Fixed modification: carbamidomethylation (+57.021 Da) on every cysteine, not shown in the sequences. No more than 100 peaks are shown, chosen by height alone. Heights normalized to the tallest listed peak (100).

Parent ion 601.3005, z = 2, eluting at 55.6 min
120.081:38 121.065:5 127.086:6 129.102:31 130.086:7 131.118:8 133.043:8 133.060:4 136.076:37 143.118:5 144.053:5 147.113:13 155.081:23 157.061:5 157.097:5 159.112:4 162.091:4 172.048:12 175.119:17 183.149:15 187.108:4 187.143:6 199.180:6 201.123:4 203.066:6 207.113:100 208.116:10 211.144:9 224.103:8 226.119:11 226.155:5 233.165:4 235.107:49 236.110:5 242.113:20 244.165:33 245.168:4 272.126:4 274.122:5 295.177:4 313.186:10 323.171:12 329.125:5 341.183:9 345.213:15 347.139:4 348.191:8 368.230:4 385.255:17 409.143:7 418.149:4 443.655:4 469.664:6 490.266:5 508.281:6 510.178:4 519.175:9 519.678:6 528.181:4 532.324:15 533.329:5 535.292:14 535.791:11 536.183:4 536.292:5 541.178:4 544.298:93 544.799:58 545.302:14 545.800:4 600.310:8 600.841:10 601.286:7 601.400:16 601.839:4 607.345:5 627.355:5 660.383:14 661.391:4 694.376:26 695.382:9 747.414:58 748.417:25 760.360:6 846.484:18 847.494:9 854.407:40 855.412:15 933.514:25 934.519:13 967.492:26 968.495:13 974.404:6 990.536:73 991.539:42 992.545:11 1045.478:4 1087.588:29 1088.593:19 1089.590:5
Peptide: SFLCSVYTPK
Probability: 0.99
Lower-ranked matches: -
Modifications: only the fixed ones | Theoretical neutral mass: 1200.5849 Da | Source protein: FZ domain-containing protein (LOC127366462, A0A8C4H0P9) | Precursor neutral mass: 1200.586 Da | Stretches of unproven order: S1-F2
Fragment assignments:
| m/z | ion |
|---|---|
| 147.113 | y1 +K |
| 244.165 | y2 +P |
| 345.213 | y3 +T |
| 508.281 | y4 +Y |
| 607.345 | y5 +V |
| 694.376 | y6 +S |
| 854.407 | y7 +C |
| 967.492 | y8 +L |
| 235.107 | b2 +SF |
| 348.191 | b3 +L |
| 129.102 | y1-H2O |
| 130.086 | y1-NH3 |
| 226.155 | y2-H2O |
| 490.266 | y4-H2O |
| 207.113 | a2 |
| 329.125 | internal CSV-H2O |
| 347.139 | internal CSV |
| 120.081 | imm. F |
| 133.043 | imm. C(cam) |
| 136.076 | imm. Y |
| 208.116 | a2 M+1 |
| 236.110 | b2 M+1 |
| 245.168 | y2 M+1 |
| 695.382 | y6 M+1 |
| 855.412 | y7 M+1 |
| 968.495 | y8 M+1 |
Probably co-isolated: IPGSVSQFPLR [z=2] - y1 175.119, b2 211.144, y3 385.255, y4 532.324, y5 660.383, y6 747.414, y7 846.484, y8 933.514, y9 990.536, y10 1087.588

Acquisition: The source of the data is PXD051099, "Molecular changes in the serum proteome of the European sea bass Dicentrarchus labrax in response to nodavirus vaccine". The sample originates from Dicentrarchus labrax. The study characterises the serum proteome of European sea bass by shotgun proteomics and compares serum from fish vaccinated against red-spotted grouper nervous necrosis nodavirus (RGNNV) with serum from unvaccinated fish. The sample: material: blood serum. Proteolysis: trypsin. Instrument | Orbitrap Exploris 480.